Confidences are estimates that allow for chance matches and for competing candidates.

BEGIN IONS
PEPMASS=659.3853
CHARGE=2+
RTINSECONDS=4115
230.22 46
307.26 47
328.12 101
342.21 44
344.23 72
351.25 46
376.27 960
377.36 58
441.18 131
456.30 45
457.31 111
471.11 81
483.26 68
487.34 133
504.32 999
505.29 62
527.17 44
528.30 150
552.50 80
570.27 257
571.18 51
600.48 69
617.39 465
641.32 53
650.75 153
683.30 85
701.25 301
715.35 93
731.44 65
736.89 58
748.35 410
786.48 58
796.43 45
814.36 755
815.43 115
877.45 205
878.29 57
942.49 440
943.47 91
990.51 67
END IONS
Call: VDILEMLQK[TMT6plex]
ID confidence: almost certain, 99%
Modifications: a TMT 6/10/11-plex tag on K9
Formula: C56[13C]4H105N12[15N]O17S
Species: Homo sapiens
Order taken from the database: V1-D2
Explained peaks:
376.27  y1
504.32  y2
617.39  y3
748.35  y4
877.45  y5
990.51  y6
552.50  y7^2+
328.12  b3
441.18  b4
570.27  b5
701.25  b6
814.36  b7
942.49  b8
600.48  y3-NH3
731.44  y4-NH3
683.30  b6-H2O
796.43  b7-H2O
786.48  a7
377.36  y1 13C
505.29  y2 13C
571.18  b5 13C
815.43  b7 13C
878.29  y5 13C
943.47  b8 13C

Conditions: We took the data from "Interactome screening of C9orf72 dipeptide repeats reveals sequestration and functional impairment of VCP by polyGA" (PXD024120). The sample analysed here came from Homo sapiens. Experimental condition: strain: HEK293T; material: cells; extract: streptavidin pull-down of biotinylated proteins; mixed conditions: BioID2 alone, BioID2-polyGP, -polyGA, -polyPA, -polyGR, -polyPR, pools. Proteins were proteolysed with trypsin. The peptide ions were fragmented by CID; the mass spectrometer was Orbitrap Fusion Lumos. The fragment scans are low resolution (about ±0.5 m/z).